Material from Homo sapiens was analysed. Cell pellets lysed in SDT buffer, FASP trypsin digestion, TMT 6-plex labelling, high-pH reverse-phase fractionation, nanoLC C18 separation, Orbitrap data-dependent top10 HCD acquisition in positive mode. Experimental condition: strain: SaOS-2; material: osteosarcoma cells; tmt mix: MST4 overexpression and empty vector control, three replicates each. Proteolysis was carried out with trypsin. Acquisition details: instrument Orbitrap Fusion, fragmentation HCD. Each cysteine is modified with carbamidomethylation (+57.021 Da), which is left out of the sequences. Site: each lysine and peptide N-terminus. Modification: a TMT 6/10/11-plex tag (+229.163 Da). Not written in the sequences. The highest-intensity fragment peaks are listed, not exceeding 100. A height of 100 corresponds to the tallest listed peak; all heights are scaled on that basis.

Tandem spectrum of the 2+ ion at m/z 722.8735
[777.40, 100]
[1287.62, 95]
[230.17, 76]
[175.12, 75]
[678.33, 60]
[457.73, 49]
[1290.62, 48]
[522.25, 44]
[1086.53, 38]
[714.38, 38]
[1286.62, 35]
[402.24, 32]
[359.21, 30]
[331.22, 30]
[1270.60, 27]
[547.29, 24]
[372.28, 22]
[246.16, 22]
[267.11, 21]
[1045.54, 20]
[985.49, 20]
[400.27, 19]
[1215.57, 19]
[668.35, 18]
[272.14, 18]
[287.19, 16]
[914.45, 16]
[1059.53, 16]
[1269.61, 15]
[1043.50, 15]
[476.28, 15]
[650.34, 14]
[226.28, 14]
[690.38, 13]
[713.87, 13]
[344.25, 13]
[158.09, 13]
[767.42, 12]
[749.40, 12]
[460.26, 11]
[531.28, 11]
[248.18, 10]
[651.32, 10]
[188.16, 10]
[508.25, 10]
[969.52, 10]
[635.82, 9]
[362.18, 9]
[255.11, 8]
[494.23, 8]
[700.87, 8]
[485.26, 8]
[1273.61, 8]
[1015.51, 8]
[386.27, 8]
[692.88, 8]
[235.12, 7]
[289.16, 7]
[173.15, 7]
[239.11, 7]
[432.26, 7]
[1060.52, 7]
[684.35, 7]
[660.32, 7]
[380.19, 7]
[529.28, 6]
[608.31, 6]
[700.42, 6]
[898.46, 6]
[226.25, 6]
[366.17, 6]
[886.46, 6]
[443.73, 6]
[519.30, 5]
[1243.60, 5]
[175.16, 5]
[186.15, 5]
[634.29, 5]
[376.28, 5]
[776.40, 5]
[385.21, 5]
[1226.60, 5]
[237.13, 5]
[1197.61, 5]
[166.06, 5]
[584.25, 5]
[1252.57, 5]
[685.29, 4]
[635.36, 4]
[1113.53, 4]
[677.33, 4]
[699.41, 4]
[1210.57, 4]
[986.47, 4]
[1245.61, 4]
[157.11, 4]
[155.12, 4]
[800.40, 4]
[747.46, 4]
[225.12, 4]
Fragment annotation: 175.12 -> y1, 289.16 -> y2, 402.24 -> y3, 531.28 -> y4, 668.35 -> y5, 767.42 -> y6, 898.46 -> y7, 985.49 -> y8, 1086.53 -> y9, 359.21 -> b1, 460.26 -> b2, 547.29 -> b3, 678.33 -> b4, 777.40 -> b5, 914.45 -> b6, 457.73 -> b6^2, 1043.50 -> b7, 522.25 -> b7^2, 635.82 -> b9^2, 157.11 -> y1-H2O, 158.09 -> y1-NH3, 272.14 -> y2-NH3, 385.21 -> y3-NH3, 650.34 -> y5-H2O, 651.32 -> y5-NH3, 749.40 -> y6-H2O, 529.28 -> b3-H2O, 660.32 -> b4-H2O, 331.22 -> a1, 432.26 -> a2, 519.30 -> a3, 886.46 -> a6, 1015.51 -> a7, 713.87 -> precursor-H2O^2, 237.13 -> int. VH, 239.11 -> int. HE-CO, 267.11 -> int. HE, 362.18 -> int. HEL-H2O, 366.17 -> int. VHE, 380.19 -> int. HEL, 494.23 -> int. HELN, 230.17 -> cleaved tag
Likeliest peptide: ETSMVHELNR - 0.99
Elemental formula: C57[13C]4H102N17[15N]O20S
Precursor error: -1.3 ppm
Share of listed intensity explained: 56%
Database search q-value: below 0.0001
From protein: Protein transport protein Sec61 subunit alpha isoform 1 (SEC61A1, P61619)
Location: 406-415
Taxon: Homo sapiens
Precursor neutral mass: 1443.732 Da